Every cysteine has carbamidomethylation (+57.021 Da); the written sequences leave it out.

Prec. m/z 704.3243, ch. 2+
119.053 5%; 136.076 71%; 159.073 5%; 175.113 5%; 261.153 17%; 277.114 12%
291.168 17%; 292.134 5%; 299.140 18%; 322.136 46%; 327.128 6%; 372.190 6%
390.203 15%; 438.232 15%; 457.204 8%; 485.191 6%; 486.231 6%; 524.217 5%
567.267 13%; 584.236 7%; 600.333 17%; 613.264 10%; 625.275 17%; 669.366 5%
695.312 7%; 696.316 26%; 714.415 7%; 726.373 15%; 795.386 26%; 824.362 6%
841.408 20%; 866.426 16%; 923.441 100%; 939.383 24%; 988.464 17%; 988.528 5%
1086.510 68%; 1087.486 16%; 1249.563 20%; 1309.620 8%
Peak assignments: 291.168 -> y3+ +SGK; 438.232 -> y4+ +F; 567.267 -> y5+ +E; 696.316 -> y6+ +E; 795.386 -> y7+ +V; 866.426 -> y8+ +A; 923.441 -> y9+ +G; 1086.510 -> y10+ +Y; 1249.563 -> y11+ +Y; 625.275 -> y11++; 159.073 -> b2+ +SA; 322.136 -> b3+ +Y; 485.191 -> b4+ +Y; 613.264 -> b6+ +GA; 524.217 -> b5-H2O+; 457.204 -> a4+; 695.312 -> precursor-H2O++; 277.114 -> int EF; 136.076 -> immonium Y
Proposed sequence: SAYYGAVEEFSGK - very high
Mods: none
Molecular formula: C64H90N14O22
Matched intensity: 68%
Backbone bonds with an ion: 9 of 12
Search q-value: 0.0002

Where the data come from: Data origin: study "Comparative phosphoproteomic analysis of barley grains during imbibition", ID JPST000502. The sample: organism: Hordeum vulgare; strain: Golden Promise; material: embryo; extract: phosphopeptide enrichment (HAMMOC, titania). Proteolysis was carried out with trypsin. Spectra were acquired on TripleTOF 5600.